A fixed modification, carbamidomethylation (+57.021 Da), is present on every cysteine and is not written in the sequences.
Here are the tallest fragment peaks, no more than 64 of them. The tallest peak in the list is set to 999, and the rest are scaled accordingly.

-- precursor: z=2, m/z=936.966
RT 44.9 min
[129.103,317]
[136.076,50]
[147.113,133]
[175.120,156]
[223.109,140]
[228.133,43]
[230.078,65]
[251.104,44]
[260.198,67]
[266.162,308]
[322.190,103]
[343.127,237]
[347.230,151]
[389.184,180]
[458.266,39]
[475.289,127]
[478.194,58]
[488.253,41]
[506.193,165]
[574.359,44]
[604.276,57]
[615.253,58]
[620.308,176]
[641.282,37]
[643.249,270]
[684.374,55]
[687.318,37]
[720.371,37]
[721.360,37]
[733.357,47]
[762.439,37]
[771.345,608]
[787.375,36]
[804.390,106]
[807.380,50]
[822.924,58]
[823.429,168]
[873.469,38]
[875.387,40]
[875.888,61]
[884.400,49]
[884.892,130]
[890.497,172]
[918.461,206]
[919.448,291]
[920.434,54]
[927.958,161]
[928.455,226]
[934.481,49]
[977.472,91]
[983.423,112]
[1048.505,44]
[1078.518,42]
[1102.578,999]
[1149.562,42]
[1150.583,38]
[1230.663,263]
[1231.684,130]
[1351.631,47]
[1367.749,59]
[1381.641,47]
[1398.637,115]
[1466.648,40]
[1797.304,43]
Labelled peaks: y(1)-H2O = 129.103 | imm Y = 136.076 | y(1) = 147.113 | internal VQ = 228.133 | internal DN = 230.078 | y(2) = 260.198 | internal HK = 266.162 | b(3) = 343.127 | y(3) = 347.230 | y(4)-NH3 = 458.266 | y(4) = 475.289 | a(4) = 478.194 | b(4) = 506.193 | y(5) = 574.359 | a(5) = 615.253 | b(11)-H2O²⁺ = 641.282 | b(5) = 643.249 | y(12)²⁺ = 684.374 | y(7) = 762.439 | b(6) = 771.345 | y(14)²⁺ = 822.924 | y(8)-NH3 = 873.469 | y(8) = 890.497 | prec-H2O²⁺ = 927.958 | prec-NH3²⁺ = 928.455 | b(8) = 983.423 | y(10) = 1102.578 | y(11) = 1230.663 | b(12) = 1398.637
Peptide: (ac)-ADNYHKPDQSTVQSLK
Estimated confidence: very high, 99%
PTMs: acetylation on the N-terminus
Explained intensity: 63%
Bond coverage: 12 of 15
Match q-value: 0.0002
From protein: transketolase (NEMVEDRAFT_v1g162417, A7RT86)
Location: 2-17
Order not shown by the fragments: A1-D2, P7-D8, S10-T11

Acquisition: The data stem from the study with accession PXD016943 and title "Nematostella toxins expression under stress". The material is from Nematostella vectensis. The sample: material: whole polyps (3 females pooled); strain: North Carolina population; treatment: control (20 °C, normal conditions). Protein cleavage by trypsin. The instrument in this experiment was Q Exactive; ions were fragmented by HCD.